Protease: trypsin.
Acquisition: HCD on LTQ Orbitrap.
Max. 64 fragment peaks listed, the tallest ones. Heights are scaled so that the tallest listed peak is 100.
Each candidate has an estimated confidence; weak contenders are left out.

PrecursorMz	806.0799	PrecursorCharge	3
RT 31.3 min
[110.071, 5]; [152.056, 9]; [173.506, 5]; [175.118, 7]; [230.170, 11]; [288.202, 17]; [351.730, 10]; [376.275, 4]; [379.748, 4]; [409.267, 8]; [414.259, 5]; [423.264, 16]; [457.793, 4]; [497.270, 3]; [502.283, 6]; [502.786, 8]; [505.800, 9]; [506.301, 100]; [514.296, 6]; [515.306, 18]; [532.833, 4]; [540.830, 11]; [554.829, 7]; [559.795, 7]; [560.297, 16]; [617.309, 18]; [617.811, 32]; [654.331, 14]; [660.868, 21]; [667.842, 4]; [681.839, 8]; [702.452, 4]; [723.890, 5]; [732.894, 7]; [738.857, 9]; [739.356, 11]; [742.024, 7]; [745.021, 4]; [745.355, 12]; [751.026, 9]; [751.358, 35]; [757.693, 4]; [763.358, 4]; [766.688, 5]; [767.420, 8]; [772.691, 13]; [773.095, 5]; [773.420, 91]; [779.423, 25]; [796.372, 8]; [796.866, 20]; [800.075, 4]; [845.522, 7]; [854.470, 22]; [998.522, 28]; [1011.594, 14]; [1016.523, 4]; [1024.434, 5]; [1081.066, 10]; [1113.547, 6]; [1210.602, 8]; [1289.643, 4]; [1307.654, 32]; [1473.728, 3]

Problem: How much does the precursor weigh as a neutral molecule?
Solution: Using (m/z − 1.00728) × 3, the mass is 2415.218 Da.

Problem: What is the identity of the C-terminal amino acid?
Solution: Arginine (R)

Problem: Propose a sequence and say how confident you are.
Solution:
1. (tmt)-GNK(tmt)SPS(ph)PPDGSPAATPEIR (98%)

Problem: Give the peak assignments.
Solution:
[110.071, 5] [unassigned]; [152.056, 9] [unassigned]; [173.506, 5] [unassigned]; [175.118, 7] [y1]; [230.170, 11] [whole tag]; [288.202, 17] [y2]; [351.730, 10] [unassigned]; [376.275, 4] [unassigned]; [379.748, 4] [b3^2]; [409.267, 8] [unassigned]; [414.259, 5] [b4-H2O^2]; [423.264, 16] [b4^2]; [457.793, 4] [unassigned]; [497.270, 3] [y4-NH3]; [502.283, 6] [unassigned]; [502.786, 8] [unassigned]; [505.800, 9] [unassigned]; [506.301, 100] [b6-H3PO4^2]; [514.296, 6] [y4]; [515.306, 18] [unassigned]; [532.833, 4] [unassigned]; [540.830, 11] [unassigned]; [554.829, 7] [b7-H3PO4^2]; [559.795, 7] [unassigned]; [560.297, 16] [unassigned]; [617.309, 18] [unassigned]; [617.811, 32] [unassigned]; [654.331, 14] [y13^2]; [660.868, 21] [b9-H3PO4^2]; [667.842, 4] [unassigned]; [681.839, 8] [unassigned]; [702.452, 4] [unassigned]; [723.890, 5] [unassigned]; [732.894, 7] [b11-H3PO4^2]; [738.857, 9] [unassigned]; [739.356, 11] [unassigned]; [742.024, 7] [unassigned]; [745.021, 4] [unassigned]; [745.355, 12] [unassigned]; [751.026, 9] [unassigned]; [751.358, 35] [unassigned]; [757.693, 4] [unassigned]; [763.358, 4] [unassigned]; [766.688, 5] [unassigned]; [767.420, 8] [unassigned]; [772.691, 13] [unassigned]; [773.095, 5] [unassigned]; [773.420, 91] [p-H3PO4^3]; [779.423, 25] [unassigned]; [796.372, 8] [unassigned]; [796.866, 20] [unassigned]; [800.075, 4] [p-H2O^3]; [845.522, 7] [b4]; [854.470, 22] [y8]; [998.522, 28] [y10]; [1011.594, 14] [b6-H3PO4]; [1016.523, 4] [y18-H3PO4^2]; [1024.434, 5] [unassigned]; [1081.066, 10] [unassigned]; [1113.547, 6] [y11]; [1210.602, 8] [y12]; [1289.643, 4] [y13-H2O]; [1307.654, 32] [y13]; [1473.728, 3] [y15-H3PO4]